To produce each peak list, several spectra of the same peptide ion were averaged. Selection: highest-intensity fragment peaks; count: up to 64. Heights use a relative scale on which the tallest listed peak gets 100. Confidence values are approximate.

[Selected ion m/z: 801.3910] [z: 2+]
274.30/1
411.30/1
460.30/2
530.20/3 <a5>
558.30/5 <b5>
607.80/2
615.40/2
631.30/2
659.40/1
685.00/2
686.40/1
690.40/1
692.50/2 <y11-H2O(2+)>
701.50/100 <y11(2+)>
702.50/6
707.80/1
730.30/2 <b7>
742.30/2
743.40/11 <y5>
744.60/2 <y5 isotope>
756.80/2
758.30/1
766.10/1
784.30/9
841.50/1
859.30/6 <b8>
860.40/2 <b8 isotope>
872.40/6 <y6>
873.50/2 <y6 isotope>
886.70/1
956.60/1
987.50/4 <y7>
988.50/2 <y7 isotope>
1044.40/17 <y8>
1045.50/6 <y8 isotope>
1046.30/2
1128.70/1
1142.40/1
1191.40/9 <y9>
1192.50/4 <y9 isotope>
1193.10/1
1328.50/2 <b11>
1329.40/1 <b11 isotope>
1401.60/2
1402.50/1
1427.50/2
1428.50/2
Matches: {"AEPLFGDEPWWVR": 0.99}
Chemical formula: C77H104N18O20
Share of listed intensity explained: 78%
Cleavages seen: 7 of 12

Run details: This one is from Escherichia coli. The method of fragmentation was CID. Low-resolution MS/MS; allow 0.5 m/z on fragment masses.